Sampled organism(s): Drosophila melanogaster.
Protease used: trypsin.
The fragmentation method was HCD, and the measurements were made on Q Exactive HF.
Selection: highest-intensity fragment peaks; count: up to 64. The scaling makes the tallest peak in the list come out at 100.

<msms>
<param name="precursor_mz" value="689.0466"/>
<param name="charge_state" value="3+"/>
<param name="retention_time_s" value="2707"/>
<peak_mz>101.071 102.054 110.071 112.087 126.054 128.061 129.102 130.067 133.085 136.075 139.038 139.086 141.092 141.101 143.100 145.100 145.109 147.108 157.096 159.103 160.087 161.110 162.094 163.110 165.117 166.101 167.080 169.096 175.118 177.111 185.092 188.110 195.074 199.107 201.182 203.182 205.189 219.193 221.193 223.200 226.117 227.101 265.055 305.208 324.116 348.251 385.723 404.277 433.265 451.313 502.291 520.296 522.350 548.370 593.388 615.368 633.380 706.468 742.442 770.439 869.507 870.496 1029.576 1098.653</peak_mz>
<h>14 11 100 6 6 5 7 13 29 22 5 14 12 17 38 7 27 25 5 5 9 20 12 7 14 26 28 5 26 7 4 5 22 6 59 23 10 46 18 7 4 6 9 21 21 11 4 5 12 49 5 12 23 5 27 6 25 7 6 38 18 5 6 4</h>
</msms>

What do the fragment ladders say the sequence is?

Precursor at m/z 689.0466 and 3+, hence neutral mass 2064.118 Da.

For the y series, read from the C-terminus and start from water plus a proton (19.018):
y1 451.313: +432.295 = K(+304.21)
y2 522.350: +71.037 = A
y3 593.388: +71.038 = A
y4 706.468: +113.080 = L/I
MH+ minus the last y ion: 1358.66 = an open gap

Beginning at a proton (1.007), read the b ions from the N-terminus:
b1 433.265: +432.258 = Q with the terminal +304.21
b2 520.296: +87.031 = S
b3 633.380: +113.084 = L/I
b4 770.439: +137.059 = H
b5 869.507: +99.068 = V

b 869.507 plus y 706.468 differs from the neutral mass plus two protons by 490.16 = an open gap

That gives [iTRAQ8plex]-QSLHV<gap 490.16>LAAK[iTRAQ8plex]; these steps do not settle the rest. Any L could be I.

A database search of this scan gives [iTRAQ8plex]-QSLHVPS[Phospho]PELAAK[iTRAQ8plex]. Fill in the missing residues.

The gap of 490.16 is PS[Phospho]PE, calculated 490.146.
The peptide's calculated mass is 2064.123 Da.

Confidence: confident
Peaks accounted for: 101.071 = immonium Q, 102.054 = immonium E, 110.071 = immonium H, 305.208 = cleaved tag, 385.723 = b4++, 433.265 = b1, 451.313 = y1, 502.291 = b2-H2O, 520.296 = b2, 522.350 = y2, 593.388 = y3, 615.368 = b3-H2O, 633.380 = b3, 706.468 = y4, 742.442 = a4, 770.439 = b4, 869.507 = b5